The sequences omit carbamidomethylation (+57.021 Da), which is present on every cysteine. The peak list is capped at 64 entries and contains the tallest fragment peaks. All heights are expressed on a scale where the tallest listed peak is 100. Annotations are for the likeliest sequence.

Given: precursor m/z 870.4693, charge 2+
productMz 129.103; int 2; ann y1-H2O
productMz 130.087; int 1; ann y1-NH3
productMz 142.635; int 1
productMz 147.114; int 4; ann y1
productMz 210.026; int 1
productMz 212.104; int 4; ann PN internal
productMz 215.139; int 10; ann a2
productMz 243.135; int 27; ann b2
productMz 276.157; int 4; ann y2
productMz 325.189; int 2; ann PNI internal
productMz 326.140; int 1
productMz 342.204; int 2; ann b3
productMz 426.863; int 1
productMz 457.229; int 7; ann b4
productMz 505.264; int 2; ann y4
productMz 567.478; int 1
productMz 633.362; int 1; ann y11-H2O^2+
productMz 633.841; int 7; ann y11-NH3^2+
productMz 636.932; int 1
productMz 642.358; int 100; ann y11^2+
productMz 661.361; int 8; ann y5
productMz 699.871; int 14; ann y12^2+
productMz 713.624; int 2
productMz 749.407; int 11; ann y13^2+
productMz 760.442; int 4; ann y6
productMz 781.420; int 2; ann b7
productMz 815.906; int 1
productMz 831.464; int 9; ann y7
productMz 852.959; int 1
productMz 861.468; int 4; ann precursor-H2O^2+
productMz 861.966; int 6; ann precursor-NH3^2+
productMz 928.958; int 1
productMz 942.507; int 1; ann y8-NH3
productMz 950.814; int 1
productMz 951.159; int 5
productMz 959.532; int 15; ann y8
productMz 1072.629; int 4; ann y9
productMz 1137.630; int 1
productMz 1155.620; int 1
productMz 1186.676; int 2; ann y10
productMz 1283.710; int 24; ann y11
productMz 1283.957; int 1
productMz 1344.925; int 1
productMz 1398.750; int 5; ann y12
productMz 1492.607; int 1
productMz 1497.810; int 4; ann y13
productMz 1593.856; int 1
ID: LEVDPNIQAVRTQEK (very high, 99%)
Formula: C74H126N22O26
Calculated mass: 1738.9214 Da
Precursor mass error: +1.5 ppm
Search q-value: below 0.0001
Species: Mus musculus
Residues whose order the peaks leave open: L1-E2, T12-Q13

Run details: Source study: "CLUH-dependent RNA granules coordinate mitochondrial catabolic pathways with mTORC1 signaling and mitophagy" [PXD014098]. The sample was sourced from Mus musculus. Peptides were produced with trypsin as the protease. Mass spectrometer: Q Exactive. Fragmentation method: HCD.